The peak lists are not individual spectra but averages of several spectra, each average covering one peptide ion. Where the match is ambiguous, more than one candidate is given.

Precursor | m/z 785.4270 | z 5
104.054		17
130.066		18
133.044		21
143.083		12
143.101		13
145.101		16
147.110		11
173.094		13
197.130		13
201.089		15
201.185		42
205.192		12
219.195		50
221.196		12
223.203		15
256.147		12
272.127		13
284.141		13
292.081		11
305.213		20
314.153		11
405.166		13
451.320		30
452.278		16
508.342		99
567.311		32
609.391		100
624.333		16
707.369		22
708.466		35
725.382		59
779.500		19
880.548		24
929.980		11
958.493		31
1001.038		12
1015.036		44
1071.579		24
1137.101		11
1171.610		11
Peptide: [iTRAQ8plex]-FDGTPWSTDK[iTRAQ8plex]DGIIMC[Carbamidomethyl]LLAAEITAVTGK[iTRAQ8plex]
ID confidence: near certain, 99%
Also possible: none close
PTMs: an iTRAQ 8-plex tag on the N-terminus, an iTRAQ 8-plex tag on K10, carbamidomethylation on C16 and an iTRAQ 8-plex tag on K28
Elemental formula: C154[13C]21H284N41[15N]3O52S2
Calculated monoisotopic mass: 3922.0988 Da
Matched intensity: 76%
Bonds covered: 14 of 27
Taxon: Escherichia coli
Residues the ladder does not order: F1-D2, P5-D11, C16-I22
Peak labels: 104.05 (Imm-M), 133.04 (Imm-C(cam)), 143.08 (AA internal), 145.10 (TA-CO internal), 173.09 (TA internal), 201.09 (AE internal), 256.15 (PW-CO internal), 272.13 (AAE internal), 284.14 (PW internal), 292.08 (MC[Carbamidomethyl] internal), 305.21 (cleaved tag), 405.17 (IMC[Carbamidomethyl] internal), 451.32 (y1), 508.34 (y2), 567.31 (b2), 609.39 (y3), 624.33 (b3), 707.37 (b4-H2O), 708.47 (y4), 725.38 (b4), 779.50 (y5), 880.55 (y6), 929.98 (b11^2), 958.49 (b12^2), 1015.04 (b13^2), 1071.58 (b14^2), 1137.10 (b15^2)

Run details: The analysed material came from Escherichia coli. MS2 fragmentation method: HCD.